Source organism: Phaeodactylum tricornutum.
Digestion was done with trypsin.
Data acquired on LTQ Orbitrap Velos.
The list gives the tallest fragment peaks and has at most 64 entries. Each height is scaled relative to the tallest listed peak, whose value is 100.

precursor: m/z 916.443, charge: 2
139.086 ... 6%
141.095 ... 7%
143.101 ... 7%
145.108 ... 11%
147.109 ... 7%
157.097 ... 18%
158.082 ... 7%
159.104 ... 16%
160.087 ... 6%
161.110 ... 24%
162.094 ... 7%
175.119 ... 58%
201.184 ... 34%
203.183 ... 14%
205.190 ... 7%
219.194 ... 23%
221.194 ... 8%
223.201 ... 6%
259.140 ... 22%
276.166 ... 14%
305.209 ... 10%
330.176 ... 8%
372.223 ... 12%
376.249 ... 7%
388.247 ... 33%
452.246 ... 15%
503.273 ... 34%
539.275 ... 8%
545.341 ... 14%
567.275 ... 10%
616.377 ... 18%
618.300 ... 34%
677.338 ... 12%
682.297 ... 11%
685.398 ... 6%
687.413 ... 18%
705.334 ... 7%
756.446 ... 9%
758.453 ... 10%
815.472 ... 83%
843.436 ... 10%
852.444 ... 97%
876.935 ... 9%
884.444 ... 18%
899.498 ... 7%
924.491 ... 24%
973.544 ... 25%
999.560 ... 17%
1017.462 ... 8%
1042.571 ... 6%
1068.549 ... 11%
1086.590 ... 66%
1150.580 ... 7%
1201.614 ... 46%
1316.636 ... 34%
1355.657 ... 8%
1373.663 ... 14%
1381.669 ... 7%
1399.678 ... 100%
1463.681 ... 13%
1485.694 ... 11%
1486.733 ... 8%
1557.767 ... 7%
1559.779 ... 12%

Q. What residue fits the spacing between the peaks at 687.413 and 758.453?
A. The gap amounts to 71.040; the matching residue is alanine (A) at residue mass 71.037.

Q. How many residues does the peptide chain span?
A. The peptide is 15 residues long.

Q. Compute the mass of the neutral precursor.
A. Mass (neutral) 1830.871 Da, computed as (m/z − 1.00728) × 2.

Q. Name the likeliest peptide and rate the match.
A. [iTRAQ8plex]-M[Oxidation]DDSM[Oxidation]TGAAAGVLTR, probability 0.99

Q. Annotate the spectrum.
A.
175.119 y1
259.140 y2-NH3
276.166 y2
372.223 y3-NH3
452.246 b1
503.273 b2-CH4SO
539.275 a2
545.341 y5
567.275 b2
616.377 y6
618.300 b3-CH4SO
682.297 b3
687.413 y7
705.334 b4-CH4SO
758.453 y8
815.472 y9
884.444 p-CH4SO^2
899.498 y10-NH3
999.560 y11-CH4SO
1086.590 y12-CH4SO
1150.580 y12
1201.614 y13-CH4SO
1316.636 y14-CH4SO

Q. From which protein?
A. FHA domain-containing protein (PTTT1_LOCUS54541, A0A8J9SI59), residues 121 to 135.

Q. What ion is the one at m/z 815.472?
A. The peak at m/z 815.472 is the ion y9, which here means the last 9 residues (GAAAGVLTR), charge 1+.